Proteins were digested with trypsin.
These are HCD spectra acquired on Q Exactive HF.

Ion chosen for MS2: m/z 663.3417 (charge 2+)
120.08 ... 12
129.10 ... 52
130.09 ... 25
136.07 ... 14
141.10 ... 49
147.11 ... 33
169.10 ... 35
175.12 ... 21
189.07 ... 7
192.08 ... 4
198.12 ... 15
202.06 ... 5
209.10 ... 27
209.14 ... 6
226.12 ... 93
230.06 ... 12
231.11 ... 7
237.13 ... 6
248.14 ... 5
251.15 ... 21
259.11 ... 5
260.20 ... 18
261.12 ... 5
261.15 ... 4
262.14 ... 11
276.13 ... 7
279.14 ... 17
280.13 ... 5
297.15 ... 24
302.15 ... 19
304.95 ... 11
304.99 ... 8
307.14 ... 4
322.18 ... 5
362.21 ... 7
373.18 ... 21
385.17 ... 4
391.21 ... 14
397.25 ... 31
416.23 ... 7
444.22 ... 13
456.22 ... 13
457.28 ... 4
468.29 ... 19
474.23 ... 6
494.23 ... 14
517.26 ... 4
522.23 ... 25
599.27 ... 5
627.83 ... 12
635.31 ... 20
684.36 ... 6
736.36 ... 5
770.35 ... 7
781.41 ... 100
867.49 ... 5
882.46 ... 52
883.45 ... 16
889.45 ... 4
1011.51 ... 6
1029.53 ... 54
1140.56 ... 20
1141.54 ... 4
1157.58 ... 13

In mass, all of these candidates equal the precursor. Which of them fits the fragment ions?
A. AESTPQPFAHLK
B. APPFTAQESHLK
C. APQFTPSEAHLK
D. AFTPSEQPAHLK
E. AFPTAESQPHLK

The answer is APQFTPSEAHLK, option C.

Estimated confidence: confident, 99%
Interpreted peaks: 120.08 is imm(F), 129.10 is y1-H2O, 130.09 is y1-NH3, 141.10 is a2, 147.11 is y1, 169.10 is b2, 198.12 is internal PQ-CO, 209.10 is internal AH, 226.12 is internal PQ, 248.14 is internal QF-CO, 251.15 is internal HL, 260.20 is y2, 276.13 is internal QF, 279.14 is b3-H2O, 297.15 is b3, 322.18 is internal AHL, 373.18 is internal PQF, 391.21 is y7++, 397.25 is y3, 416.23 is a4, 444.22 is b4, 468.29 is y4, 522.23 is internal PSEAH, 627.83 is y11++, 635.31 is internal PSEAHL, 684.36 is y6, 781.41 is y7, 882.46 is y8, 1029.53 is y9, 1140.56 is y10-NH3, 1157.58 is y10